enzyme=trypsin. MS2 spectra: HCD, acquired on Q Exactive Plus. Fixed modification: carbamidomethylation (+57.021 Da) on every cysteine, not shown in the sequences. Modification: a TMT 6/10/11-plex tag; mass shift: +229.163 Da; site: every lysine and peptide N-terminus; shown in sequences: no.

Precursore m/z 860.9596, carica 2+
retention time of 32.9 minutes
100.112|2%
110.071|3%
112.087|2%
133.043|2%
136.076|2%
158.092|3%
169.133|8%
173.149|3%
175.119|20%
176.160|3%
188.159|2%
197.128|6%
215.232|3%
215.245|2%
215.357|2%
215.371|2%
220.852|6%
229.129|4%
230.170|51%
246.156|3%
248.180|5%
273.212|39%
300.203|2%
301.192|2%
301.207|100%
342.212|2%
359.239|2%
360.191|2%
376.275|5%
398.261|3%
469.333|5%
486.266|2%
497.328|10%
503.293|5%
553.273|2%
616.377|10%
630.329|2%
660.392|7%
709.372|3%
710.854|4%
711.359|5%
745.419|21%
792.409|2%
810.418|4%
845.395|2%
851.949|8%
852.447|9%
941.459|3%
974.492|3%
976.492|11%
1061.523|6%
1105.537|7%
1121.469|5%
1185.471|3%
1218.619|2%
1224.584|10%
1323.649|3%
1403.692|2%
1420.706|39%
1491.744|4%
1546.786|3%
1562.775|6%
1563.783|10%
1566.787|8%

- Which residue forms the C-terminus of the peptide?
  Arginine [R].

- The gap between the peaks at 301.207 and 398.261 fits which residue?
  Taking the difference yields 97.054, in agreement with proline (P), residue mass 97.053.

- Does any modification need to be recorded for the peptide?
  No modifications to list.

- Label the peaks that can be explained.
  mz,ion
175.119,y1
246.156,y2
359.239,y3
503.293,y5
616.377,y6
745.419,y7
974.492,y9
1061.523,y10
1224.584,y11
1323.649,y12
1420.706,y13
710.854,y13++
301.207,b1
398.261,b2
497.328,b3
660.392,b4
976.492,b7
1105.537,b8
1218.619,b9
1546.786,b13
158.092,y1-NH3
229.129,y2-NH3
342.212,y3-NH3
486.266,y5-NH3
273.212,a1
469.333,a3
851.949,precursor-H2O++
852.447,precursor-NH3++
169.133,int PV-CO
197.128,int PV
360.191,int PVY
112.087,imm(R-NH3)
136.076,imm(Y)
230.170,cleaved tag
711.359,y13++ isotope

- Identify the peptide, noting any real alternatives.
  {"APVYSNDEIGSLAR": "near certain, 99%"}

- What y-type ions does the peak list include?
  y1, y2, y3, y5, y6, y7, y9, y10, y11, y12 and y13.